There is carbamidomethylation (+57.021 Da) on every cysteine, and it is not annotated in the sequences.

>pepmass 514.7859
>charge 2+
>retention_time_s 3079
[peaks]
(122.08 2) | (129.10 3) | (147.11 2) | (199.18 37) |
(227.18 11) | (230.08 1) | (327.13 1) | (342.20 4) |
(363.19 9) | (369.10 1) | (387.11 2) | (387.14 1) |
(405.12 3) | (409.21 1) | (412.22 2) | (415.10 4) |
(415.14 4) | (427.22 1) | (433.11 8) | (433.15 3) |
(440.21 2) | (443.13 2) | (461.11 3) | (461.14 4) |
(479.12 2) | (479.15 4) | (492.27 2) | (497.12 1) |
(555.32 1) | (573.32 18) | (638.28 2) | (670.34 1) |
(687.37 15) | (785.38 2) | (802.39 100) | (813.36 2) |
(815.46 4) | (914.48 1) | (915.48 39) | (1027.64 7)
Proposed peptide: LLDNPISEK, probability 99%
Modified residues: none | Matched intensity: 79% | Neutral mass: 1027.557 Da | Residues the ladder does not order: P5-I6, S7-E8
Ions assigned: y1-H2O at 129.10, y1 at 147.11, a2 at 199.18, b2 at 227.18, int DN at 230.08, int DNP at 327.13, b3 at 342.20, y3 at 363.19, int NPIS at 412.22, int PISE at 427.22, int LDNP at 440.21, y5 at 573.32, y6-NH3 at 670.34, y6 at 687.37, y7 at 802.39, y8 at 915.48

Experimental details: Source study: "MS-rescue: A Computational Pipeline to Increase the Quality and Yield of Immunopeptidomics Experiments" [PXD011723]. Origin (species): Homo sapiens. Conditions of this sample: strain: Jurkat; material: cells; health: T-cell acute lymphoblastic leukemia; treatment: lysis with sodium deoxycholate; dose: 0.25% (w/v); extract: HLA class I immunoprecipitation (W6/32); fraction: pooled even fractions. Protease: none. The measurements were made on Orbitrap Fusion Lumos.